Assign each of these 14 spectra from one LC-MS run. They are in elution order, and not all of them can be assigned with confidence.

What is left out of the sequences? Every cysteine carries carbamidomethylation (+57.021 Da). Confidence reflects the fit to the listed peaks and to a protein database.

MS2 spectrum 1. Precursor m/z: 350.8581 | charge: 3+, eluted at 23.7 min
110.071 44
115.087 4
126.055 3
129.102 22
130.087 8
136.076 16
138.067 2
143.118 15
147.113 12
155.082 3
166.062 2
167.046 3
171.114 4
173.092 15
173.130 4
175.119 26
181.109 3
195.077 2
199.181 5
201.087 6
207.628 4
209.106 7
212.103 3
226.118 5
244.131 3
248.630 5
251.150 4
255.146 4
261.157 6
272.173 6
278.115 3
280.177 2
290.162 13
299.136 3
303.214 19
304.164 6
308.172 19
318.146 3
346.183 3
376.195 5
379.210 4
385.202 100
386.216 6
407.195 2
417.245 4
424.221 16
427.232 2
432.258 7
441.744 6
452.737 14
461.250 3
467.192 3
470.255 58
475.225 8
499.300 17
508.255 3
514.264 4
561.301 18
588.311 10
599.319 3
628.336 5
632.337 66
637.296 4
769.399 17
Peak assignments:
147.113: y1
261.157: y2
424.221: y3
427.232: b4
514.264: b5
452.737: b8^2
129.102: y1-H2O
130.087: y1-NH3
244.131: y2-NH3
407.195: y3-NH3
248.630: b5-H2O^2
136.076: Y immonium
Best hit: KSPNSLYNK
Reliability: 0.80

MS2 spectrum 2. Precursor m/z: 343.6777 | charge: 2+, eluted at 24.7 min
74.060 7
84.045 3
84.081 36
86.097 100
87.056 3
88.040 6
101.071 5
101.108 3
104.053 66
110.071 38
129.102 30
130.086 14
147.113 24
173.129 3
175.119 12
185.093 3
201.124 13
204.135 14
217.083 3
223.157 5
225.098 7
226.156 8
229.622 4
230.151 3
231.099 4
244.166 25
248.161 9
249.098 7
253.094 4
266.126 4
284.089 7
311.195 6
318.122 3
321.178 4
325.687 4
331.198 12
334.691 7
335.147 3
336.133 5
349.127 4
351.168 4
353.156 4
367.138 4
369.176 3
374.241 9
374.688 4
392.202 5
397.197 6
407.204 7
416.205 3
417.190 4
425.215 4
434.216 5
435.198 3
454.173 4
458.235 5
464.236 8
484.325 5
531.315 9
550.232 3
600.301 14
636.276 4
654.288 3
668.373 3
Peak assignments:
147.113: y1
204.135: y2
185.093: b2
369.176: b4
129.102: y1-H2O
130.086: y1-NH3
351.168: b4-H2O
84.081: K-NH3 immonium
87.056: N immonium
101.108: K immonium
Best hit: SPPSNGK
Reliability: 0.35

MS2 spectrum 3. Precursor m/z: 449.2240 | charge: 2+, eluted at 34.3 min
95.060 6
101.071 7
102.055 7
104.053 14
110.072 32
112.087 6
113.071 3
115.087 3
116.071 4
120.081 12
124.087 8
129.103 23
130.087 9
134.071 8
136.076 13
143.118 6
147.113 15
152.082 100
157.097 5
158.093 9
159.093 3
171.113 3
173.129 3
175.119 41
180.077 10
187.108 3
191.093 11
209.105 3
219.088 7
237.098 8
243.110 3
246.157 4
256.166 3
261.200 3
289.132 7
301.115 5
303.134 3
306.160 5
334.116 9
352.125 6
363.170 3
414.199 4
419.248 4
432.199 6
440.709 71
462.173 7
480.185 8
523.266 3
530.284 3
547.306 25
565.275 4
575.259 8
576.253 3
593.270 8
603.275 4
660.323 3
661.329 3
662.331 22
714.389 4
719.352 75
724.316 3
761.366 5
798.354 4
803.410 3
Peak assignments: none made
Best hit: unidentified

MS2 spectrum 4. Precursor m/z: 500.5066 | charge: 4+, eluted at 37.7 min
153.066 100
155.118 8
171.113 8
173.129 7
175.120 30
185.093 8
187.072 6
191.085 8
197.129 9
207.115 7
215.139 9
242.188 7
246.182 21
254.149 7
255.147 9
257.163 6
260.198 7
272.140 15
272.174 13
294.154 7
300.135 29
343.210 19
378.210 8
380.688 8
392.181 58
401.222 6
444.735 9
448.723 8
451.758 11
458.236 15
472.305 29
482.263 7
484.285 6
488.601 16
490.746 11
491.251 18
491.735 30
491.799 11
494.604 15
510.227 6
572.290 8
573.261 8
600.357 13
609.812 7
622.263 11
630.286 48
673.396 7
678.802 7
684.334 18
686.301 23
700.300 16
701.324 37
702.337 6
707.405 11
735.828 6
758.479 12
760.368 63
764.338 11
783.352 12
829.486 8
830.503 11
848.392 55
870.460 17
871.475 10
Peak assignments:
246.182: y2
830.503: y7
484.285: y8^2
572.290: y15^3
700.300: b14^2
764.338: b15^2
Best hit: GAGVHETGHDAHTEQLLVK
Reliability: 0.70

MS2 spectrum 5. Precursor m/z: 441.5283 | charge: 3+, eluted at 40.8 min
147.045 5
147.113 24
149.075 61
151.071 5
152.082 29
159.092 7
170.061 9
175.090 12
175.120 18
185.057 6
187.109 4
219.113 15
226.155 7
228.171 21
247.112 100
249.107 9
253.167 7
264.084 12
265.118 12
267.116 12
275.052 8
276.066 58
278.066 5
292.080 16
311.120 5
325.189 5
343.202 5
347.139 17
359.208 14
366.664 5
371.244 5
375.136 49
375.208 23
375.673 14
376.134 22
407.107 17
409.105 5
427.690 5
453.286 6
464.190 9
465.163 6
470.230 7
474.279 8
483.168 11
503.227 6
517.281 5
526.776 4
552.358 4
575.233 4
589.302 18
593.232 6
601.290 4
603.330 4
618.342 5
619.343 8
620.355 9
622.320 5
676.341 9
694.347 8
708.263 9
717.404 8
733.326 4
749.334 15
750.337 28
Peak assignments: none made
Best hit: unknown

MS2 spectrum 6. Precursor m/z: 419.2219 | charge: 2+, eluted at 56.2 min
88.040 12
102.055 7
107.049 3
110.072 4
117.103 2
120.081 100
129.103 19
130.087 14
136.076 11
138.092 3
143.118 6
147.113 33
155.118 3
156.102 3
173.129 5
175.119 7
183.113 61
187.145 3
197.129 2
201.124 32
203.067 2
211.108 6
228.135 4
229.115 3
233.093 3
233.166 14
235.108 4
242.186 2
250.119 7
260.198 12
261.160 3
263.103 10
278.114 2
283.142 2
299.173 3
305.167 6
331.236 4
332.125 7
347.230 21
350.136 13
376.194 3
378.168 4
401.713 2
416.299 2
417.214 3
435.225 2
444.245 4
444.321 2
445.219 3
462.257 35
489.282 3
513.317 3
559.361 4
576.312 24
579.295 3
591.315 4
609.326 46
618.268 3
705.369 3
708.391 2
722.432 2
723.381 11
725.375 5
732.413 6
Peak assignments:
147.113: y1
260.198: y2
347.230: y3
462.257: y4
609.326: y5
305.167: y5^2
708.391: y6
129.103: y1-H2O
130.087: y1-NH3
242.186: y2-H2O
444.245: y4-H2O
591.315: y5-H2O
211.108: b2-H2O
102.055: a1
201.124: a2
203.067: DS internal
235.108: FD-CO internal
263.103: FD internal
332.125: FDS-H2O internal
350.136: FDS internal
88.040: D immonium
120.081: F immonium
Best hit: EVFDSLK
Reliability: 0.98
Modified residues: none
Theoretical neutral mass: 836.4280 Da
Explained intensity: 62%
Residues the ladder does not order: none

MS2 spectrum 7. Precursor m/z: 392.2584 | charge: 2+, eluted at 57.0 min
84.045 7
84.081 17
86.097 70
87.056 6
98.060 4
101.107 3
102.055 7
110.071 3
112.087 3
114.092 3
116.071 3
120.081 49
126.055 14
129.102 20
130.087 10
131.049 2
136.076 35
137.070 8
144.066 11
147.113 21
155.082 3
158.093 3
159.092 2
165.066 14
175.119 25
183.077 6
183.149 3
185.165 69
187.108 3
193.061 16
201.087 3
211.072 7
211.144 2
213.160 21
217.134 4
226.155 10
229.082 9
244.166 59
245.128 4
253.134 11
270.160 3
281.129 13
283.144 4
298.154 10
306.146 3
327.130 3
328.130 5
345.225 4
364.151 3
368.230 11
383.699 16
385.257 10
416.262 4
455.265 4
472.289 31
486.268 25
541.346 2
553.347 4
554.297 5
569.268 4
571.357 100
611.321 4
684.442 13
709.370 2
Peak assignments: none made
Best hit: not identified

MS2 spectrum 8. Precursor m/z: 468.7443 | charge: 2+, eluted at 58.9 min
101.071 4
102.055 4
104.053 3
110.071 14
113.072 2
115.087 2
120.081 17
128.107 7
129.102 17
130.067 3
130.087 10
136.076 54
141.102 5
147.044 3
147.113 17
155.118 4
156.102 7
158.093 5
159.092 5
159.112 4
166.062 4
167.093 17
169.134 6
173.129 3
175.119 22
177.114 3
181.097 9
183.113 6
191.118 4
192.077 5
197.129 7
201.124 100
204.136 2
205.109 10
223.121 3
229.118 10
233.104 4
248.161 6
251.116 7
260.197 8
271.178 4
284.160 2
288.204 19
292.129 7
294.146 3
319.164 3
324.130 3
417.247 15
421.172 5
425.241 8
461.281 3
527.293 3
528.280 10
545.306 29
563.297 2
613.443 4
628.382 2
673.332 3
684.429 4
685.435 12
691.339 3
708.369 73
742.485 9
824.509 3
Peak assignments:
175.119: y1
288.204: y2
417.247: y3
545.306: y4
708.369: y5
229.118: b2
158.093: y1-NH3
271.178: y2-NH3
527.293: y4-H2O
528.280: y4-NH3
691.339: y5-NH3
201.124: a2
292.129: YQ internal
421.172: YQE internal
101.071: Q immonium
102.055: E immonium
136.076: Y immonium
Best hit: DIYQEIR
Reliability: 0.90
Modified residues: none
Theoretical neutral mass: 935.4712 Da
Explained intensity: 56%
Residues the ladder does not order: D1-I2

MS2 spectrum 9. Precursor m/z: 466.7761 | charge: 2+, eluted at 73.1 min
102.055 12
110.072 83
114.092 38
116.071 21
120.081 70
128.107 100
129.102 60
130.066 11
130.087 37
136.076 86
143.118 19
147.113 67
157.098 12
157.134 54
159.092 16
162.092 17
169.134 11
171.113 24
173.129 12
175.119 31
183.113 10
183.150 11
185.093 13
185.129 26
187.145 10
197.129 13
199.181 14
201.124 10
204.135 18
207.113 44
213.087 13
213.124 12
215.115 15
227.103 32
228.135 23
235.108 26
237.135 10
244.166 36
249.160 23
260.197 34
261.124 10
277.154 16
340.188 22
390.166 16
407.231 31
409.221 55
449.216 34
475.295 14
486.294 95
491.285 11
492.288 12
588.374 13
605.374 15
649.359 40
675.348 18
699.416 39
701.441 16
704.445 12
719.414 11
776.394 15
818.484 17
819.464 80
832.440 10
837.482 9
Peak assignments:
147.113: y1
260.197: y2
486.294: y4
649.359: y5
819.464: y7
171.113: b2
129.102: y1-H2O
130.087: y1-NH3
143.118: a2
340.188: PEI internal
390.166: YPE internal
102.055: E immonium
136.076: Y immonium
Best hit: IGIYPEIK
Reliability: 0.95
Modified residues: none
Theoretical neutral mass: 931.5379 Da
Explained intensity: 33%
Residues the ladder does not order: P5-E6

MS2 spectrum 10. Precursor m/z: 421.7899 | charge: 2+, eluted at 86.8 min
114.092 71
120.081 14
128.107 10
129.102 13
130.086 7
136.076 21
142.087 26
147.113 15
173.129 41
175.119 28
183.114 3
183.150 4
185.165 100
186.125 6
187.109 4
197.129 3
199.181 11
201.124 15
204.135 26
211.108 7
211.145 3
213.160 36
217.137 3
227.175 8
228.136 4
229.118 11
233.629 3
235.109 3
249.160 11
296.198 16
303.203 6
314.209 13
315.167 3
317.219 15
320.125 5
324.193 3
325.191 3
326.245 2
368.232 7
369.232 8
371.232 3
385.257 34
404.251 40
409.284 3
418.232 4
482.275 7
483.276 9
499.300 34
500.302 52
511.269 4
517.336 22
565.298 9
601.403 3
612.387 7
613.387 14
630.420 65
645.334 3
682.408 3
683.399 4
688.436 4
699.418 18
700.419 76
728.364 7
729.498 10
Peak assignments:
147.113: y1
204.135: y2
317.219: y3
404.251: y4
517.336: y5
630.420: y6
213.160: b2
326.245: b3
129.102: y1-H2O
130.086: y1-NH3
186.125: y2-H2O
187.109: y2-NH3
185.165: a2
296.198: LIS-H2O internal
314.209: LIS internal
371.232: ISLG internal
Best hit: LVLISLGK
Reliability: 0.99
Modified residues: none
Theoretical neutral mass: 841.5637 Da
Explained intensity: 37%
Residues the ladder does not order: L1-V2

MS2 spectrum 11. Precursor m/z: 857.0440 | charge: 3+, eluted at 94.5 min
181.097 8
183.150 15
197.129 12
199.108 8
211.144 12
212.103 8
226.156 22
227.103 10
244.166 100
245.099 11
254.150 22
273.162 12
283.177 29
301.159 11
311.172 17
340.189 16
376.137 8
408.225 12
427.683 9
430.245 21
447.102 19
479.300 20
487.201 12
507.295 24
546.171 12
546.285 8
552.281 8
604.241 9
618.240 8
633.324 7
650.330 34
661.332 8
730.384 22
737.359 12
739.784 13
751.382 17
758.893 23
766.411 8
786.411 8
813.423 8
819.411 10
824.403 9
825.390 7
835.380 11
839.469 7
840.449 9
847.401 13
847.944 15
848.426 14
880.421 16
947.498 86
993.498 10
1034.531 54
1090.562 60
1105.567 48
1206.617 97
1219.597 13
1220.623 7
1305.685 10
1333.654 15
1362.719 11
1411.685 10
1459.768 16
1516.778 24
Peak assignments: none made
Best hit: unassigned

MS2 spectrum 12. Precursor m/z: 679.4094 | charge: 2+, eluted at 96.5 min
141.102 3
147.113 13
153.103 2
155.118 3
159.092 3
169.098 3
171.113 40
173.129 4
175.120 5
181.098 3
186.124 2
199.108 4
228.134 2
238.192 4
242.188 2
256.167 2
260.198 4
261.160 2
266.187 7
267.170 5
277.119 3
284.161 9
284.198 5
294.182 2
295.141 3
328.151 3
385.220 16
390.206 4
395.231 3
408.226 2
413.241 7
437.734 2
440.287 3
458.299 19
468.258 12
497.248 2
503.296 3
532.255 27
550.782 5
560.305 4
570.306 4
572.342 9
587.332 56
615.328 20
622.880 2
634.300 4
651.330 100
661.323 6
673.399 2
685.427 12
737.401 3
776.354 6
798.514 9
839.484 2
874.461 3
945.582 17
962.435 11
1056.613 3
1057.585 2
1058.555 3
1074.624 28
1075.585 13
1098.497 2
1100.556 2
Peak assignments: none made
Best hit: no reliable match

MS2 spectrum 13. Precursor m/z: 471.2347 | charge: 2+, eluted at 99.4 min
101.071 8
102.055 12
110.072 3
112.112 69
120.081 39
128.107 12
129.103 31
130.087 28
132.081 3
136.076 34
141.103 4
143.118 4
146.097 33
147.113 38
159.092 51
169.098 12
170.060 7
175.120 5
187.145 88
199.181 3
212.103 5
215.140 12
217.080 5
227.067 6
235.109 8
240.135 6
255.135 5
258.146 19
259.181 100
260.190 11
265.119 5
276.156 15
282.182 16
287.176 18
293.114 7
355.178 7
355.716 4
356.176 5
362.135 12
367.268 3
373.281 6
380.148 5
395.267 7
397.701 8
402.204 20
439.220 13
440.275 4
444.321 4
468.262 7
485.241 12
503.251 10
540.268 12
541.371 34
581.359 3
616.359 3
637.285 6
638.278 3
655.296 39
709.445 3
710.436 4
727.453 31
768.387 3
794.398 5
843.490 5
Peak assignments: none made
Best hit: none found

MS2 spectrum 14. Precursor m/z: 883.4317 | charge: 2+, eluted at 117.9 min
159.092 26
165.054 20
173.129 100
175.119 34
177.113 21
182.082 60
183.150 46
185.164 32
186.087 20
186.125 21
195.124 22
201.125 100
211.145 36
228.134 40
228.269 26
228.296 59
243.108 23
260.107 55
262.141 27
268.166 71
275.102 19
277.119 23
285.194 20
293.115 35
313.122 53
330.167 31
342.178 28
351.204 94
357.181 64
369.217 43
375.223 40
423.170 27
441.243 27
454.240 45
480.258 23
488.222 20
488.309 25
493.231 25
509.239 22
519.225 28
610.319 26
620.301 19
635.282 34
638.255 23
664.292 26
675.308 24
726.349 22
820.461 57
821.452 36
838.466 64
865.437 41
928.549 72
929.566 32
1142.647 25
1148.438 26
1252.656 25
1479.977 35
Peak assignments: none made
Best hit: unknown

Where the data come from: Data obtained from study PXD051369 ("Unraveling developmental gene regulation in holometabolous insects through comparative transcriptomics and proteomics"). This sample is of Bombyx mori origin. The sample: material: whole animal; time: pupa, day 3 post-pupation; stage: pupa. Digest: trypsin. Run on Orbitrap Exploris 480, fragmented with HCD.